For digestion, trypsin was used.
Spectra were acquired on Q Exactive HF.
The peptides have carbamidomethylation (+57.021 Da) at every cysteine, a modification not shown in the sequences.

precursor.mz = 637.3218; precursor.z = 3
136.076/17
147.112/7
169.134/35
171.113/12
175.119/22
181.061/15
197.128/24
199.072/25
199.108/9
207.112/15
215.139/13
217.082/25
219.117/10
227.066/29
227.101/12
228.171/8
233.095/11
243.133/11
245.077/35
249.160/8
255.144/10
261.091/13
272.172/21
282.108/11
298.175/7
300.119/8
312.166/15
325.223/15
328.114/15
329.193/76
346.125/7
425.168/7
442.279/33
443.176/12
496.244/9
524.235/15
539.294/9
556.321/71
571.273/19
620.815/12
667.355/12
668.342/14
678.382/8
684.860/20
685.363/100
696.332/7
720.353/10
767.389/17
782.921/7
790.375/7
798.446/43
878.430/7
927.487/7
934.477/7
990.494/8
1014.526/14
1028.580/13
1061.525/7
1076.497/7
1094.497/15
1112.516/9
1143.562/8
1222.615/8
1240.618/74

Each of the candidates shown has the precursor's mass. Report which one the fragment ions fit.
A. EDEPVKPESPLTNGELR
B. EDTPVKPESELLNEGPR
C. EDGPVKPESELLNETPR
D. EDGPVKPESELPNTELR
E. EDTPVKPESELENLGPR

E: EDTPVKPESELENLGPR. Matched b and y ions by option: 2 for A, 17 for B, 3 for C, 2 for D and 19 for E.

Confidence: 99%
Explained peaks: internal PV-CO at 169.134, internal LG at 171.113, y1 at 175.119, internal PV at 197.128, internal TP at 199.108, internal EL-CO at 215.139, a2 at 217.082, b2-H2O at 227.066, internal PE at 227.101, internal VK at 228.171, internal EL at 243.133, b2 at 245.077, y2-NH3 at 255.144, y2 at 272.172, internal TPV at 298.175, y3-NH3 at 312.166, internal PVK at 325.223, b3-H2O at 328.114, y3 at 329.193, b3 at 346.125, b4-H2O at 425.168, y4 at 442.279, b4 at 443.176, b5-H2O at 524.235, y5-NH3 at 539.294, y5 at 556.321, y11++ at 620.815, y6-H2O at 667.355, y6-NH3 at 668.342, y12++ at 684.860, y6 at 685.363, b7 at 767.389, y14++ at 782.921, y7 at 798.446, b8-H2O at 878.430, y8 at 927.487, y9 at 1014.526, b10-H2O at 1094.497, b10 at 1112.516, y10 at 1143.562, y11-H2O at 1222.615, y11 at 1240.618